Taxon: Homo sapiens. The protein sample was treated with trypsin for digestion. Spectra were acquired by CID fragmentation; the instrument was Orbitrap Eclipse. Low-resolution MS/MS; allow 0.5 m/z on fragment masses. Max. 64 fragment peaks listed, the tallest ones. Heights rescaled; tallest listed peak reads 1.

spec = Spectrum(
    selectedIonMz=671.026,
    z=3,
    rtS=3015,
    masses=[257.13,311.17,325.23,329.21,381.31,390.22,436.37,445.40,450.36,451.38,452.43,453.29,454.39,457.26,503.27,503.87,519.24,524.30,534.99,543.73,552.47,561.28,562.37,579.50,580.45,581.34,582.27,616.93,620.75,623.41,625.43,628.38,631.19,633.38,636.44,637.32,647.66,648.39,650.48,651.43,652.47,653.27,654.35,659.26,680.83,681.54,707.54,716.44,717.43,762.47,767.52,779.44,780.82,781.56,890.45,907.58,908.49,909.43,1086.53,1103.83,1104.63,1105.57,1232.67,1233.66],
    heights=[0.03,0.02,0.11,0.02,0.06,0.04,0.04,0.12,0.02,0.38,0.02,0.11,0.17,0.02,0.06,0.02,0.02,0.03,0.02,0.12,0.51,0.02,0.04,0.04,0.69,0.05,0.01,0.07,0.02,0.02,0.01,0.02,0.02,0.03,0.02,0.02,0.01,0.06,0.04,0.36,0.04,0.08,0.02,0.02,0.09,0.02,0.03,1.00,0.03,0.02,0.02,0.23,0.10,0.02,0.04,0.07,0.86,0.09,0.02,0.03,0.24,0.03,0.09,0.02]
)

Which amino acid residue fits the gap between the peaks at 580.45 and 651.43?
Here the gap is 70.98, a match for alanine (A) with its residue mass of 71.04.

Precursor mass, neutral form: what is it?
The calculation (m/z − 1.00728) × 3 returns 2010.056 Da.

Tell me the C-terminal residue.
Lysine, i.e. K.

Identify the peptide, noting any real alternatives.
[+304.2071]-DVEMEPVQQAEK[+304.2071]
Confidence: very strong, 99%
Lower-ranked matches: nothing close

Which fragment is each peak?
716.44 = b10²⁺, 908.49 = b5, 580.45 = y2, 552.47 = y7²⁺, 451.38 = y1, 651.43 = y3, 1104.63 = b7, 779.44 = b4 or y4, 454.39 = y5²⁺, 780.82 = b11²⁺, 1232.67 = b8 or y8, 680.83 = b9²⁺, 909.43 = b5 isotope, 907.58 = y5, 503.27 = b6²⁺, 648.39 = b3, 581.34 = y2 isotope, 652.47 = y3 isotope, 562.37 = y2-H2O, 1105.57 = b7 isotope, 707.54 = b10-H2O²⁺, 1103.83 = y7, 633.38 = y3-H2O, 762.47 = y4-NH3, 452.43 = y1 isotope